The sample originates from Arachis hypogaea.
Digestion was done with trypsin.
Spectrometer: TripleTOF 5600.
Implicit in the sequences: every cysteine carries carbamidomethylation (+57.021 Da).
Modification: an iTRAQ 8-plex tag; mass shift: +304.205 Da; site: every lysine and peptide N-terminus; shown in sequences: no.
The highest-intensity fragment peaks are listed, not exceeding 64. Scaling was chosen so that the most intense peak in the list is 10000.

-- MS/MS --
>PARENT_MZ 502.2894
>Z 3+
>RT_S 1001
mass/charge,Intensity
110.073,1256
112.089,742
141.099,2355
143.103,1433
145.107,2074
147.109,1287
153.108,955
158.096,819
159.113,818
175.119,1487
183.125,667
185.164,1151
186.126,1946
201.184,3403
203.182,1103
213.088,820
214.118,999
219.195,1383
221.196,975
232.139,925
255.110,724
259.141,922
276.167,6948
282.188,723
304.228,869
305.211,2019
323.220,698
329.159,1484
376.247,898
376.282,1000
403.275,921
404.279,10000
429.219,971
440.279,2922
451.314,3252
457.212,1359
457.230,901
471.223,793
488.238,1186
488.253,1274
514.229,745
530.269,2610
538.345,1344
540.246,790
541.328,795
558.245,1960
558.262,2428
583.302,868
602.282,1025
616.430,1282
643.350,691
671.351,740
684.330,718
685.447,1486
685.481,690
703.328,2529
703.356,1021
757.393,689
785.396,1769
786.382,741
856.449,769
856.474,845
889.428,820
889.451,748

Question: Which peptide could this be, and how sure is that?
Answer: VVLSVTNPDTR
ID confidence: confident, 99%

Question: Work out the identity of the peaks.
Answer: {"y1": 175.119, "y2-NH3": 259.141, "y2": 276.167, "whole tag": 305.211, "a1": 376.282, "b1": 404.279, "y4-NH3": 471.223, "y4": 488.253, "y5": 602.282, "b3": 616.430, "b4-H2O": 685.447, "y6": 703.328, "y8": 889.428}

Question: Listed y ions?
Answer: y1, y2, y4, y5, y6 and y8.

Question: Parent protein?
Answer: ERBB-3 BINDING PROTEIN 1 (Ahy_B04g071034, A0A444ZJQ9), residues 198 to 208 (other genes whose proteins hold it: 1).

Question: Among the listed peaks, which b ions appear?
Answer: b1 and b3.